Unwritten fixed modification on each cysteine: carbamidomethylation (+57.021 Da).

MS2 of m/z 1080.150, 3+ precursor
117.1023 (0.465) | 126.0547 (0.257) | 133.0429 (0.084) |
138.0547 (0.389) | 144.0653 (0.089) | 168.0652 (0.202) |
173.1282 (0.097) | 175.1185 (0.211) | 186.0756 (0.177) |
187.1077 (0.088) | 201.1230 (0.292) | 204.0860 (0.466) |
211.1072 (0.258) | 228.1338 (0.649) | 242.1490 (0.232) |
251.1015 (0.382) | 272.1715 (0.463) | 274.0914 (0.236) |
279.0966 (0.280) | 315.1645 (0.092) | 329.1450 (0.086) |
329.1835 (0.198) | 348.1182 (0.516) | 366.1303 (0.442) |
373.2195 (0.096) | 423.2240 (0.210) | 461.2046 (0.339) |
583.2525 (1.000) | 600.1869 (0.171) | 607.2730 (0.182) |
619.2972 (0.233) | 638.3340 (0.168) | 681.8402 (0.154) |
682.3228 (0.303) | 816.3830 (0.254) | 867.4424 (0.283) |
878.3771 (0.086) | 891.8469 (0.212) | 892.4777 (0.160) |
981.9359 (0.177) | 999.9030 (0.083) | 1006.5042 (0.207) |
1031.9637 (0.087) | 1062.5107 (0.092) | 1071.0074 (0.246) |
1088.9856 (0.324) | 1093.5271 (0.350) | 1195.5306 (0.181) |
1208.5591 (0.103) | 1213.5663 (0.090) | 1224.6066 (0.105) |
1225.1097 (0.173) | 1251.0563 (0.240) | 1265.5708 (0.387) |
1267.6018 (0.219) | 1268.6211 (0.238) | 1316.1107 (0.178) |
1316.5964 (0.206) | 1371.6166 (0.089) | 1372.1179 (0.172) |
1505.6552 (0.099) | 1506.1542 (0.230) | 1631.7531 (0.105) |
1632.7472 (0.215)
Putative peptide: DYSLQIQ(deam)NVDVTDDGPYTCSVQTQHTPR (likely, 75%) or DYSLQIQN(deam)VDVTDDGPYTCSVQTQHTPR (unlikely, 5%) or DYSLQIQNVDVTDDGPYTCSVQTQHTPR via the M+1 peak (unlikely, 5%)
Protein's organism: Homo sapiens
Ions assigned for the first candidate: 133.0429 = imm. C(cam), 175.1185 = y1, 251.1015 = a2, 272.1715 = y2, 279.0966 = b2, 315.1645 = int. SVQ, 329.1450 = int. NVD, 329.1835 = int. SLQ, 348.1182 = b3-18, 366.1303 = b3, 373.2195 = y3, 461.2046 = b4-18, 607.2730 = b5, 638.3340 = y5, 816.3830 = y14^2+, 867.4424 = y7, 981.9359 = y17^2+, 1062.5107 = b9, 1088.9856 = y19^2+, 1195.5306 = y21^2+, 1213.5663 = y10, 1251.0563 = y22-18^2+, 1316.5964 = y23^2+, 1371.6166 = y24-18^2+, 1372.1179 = y24-17^2+, 1631.7531 = y14

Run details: The sample was prepared from Homo sapiens. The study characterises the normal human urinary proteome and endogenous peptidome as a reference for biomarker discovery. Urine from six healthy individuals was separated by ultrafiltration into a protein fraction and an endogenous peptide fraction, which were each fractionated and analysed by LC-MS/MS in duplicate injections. Sample details: material: urine; clinical group: healthy; extract: protein fraction (ultrafiltration retentate, digested); fraction: fraction 3-5; method: LC-MS/MS, Q Exactive. Peptide fragmentation: HCD.